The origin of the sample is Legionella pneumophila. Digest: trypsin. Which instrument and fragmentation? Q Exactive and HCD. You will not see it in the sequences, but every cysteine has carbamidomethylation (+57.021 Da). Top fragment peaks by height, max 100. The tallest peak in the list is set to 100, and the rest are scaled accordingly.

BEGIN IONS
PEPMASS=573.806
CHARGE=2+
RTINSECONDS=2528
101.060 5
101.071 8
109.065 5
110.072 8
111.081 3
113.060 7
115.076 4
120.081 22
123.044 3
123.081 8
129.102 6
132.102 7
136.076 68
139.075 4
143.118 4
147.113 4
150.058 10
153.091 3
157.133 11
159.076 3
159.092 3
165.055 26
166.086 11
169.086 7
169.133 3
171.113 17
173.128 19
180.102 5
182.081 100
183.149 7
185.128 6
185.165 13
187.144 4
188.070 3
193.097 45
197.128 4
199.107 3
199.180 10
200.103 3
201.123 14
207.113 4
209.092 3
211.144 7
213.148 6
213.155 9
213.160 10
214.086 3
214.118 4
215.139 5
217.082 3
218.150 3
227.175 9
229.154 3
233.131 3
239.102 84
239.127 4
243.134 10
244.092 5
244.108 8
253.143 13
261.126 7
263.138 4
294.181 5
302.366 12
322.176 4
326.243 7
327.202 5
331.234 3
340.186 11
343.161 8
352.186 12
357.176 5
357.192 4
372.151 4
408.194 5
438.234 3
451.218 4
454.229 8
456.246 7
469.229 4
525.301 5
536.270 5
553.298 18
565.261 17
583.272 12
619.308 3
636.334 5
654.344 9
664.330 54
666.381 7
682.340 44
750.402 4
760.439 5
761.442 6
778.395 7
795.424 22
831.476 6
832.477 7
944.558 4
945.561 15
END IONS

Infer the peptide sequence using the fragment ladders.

Precursor neutral mass is 1145.597 Da (m/z 573.806, charge state 2+).

We read the y series from the C-terminus, starting from water plus a proton (19.018):
y1 182.081: +163.063 = Y
y2 239.102: +57.021 = G
y3 352.186: +113.084 = L/I
Interval from the last y ion to the full peptide (MH+): 794.42 = an open gap

Beginning at a proton (1.007), read the b ions from the N-terminus:
b? 340.186: +339.179 = an open gap
b? 469.229: +129.043 = E
b? 583.272: +114.043 = N
b? 682.340: +99.068 = V
b? 795.424: +113.084 = L/I
Mass difference, last b ion to MH+ minus H2O: 333.17 = an open gap

Partial sequence: <339.179>ENVLLGY. Mass does not tell L from I, so L stands for either.

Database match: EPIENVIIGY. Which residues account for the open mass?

- EPI: calculated 339.179, observed 339.179
Calculated mass 1145.597 Da; observed 1145.597 Da.

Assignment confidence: 0.99
Fragment matches: 182.081 y_1 +Y | 239.102 y_2 +G | 352.186 y_3 +I | 340.186 b_3 +EPI | 469.229 b_4 +E | 583.272 b_5 +N | 682.340 b_6 +V | 795.424 b_7 +I | 209.092 b_2-18 | 322.176 b_3-18 | 451.218 b_4-18 | 565.261 b_5-18 | 664.330 b_6-18 | 778.395 b_7-17 | 199.107 a_2 | 654.344 a_6 | 143.118 int. IG-28 | 171.113 int. IG | 183.149 int. PI-28 | 185.165 int. VI-28 | 199.180 int. II-28 | 211.144 int. PI | 213.160 int. VI | 214.118 int. NV | 215.139 int. IE-28 | 227.175 int. II | 243.134 int. IE | 244.092 int. EN | 326.243 int. VII | 327.202 int. NVI | 343.161 int. ENV | 357.176 int. IEN | 454.229 int. PIEN | 456.246 int. IENV | 553.298 int. PIENV | 666.381 int. PIENVI | 136.076 Imm-Y